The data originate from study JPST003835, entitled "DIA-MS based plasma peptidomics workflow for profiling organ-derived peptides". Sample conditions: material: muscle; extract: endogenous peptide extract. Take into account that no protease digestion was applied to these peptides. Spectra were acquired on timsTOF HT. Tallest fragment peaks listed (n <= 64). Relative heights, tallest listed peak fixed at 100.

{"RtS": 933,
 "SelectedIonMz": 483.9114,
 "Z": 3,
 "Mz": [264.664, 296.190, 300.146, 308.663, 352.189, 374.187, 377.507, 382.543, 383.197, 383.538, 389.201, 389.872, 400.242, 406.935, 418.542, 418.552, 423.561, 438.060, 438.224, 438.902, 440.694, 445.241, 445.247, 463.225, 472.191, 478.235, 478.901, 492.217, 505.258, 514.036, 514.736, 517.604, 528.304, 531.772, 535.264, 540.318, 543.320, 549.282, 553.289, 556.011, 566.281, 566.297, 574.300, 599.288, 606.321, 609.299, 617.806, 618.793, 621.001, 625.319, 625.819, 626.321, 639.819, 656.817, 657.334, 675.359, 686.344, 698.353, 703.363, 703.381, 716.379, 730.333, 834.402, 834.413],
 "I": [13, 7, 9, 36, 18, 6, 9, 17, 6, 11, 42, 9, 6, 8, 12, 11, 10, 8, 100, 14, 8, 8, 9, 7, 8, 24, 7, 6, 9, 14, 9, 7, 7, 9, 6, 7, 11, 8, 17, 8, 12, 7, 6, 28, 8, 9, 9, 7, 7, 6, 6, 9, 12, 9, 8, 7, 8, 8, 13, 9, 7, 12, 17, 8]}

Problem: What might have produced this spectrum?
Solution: SRRTDMPFRFH, near certain

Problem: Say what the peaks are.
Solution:
- 606.32: y4
- 703.36: y5
- 352.19: y5 2+
- 834.41: y6
- 400.24: b3
- 308.66: b5 2+
- 374.19: b6 2+
- 574.30: b9 2+
- 686.34: y5-NH3
- 599.29: b5-NH3
- 300.15: b5-NH3 2+
- 730.33: b6-NH3
- 478.24: parent-NH3 3+

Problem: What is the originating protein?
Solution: Alpha-N-acetylgalactosaminidase (Naga, Q9QWR8), residues 342 to 352.

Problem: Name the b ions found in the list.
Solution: b3, b5, b6 and b9.

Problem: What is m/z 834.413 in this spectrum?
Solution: Identity of m/z 834.413: y6 - the last 6 residues (MPFRFH), charge 1+.

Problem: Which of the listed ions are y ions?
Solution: y4, y5 and y6.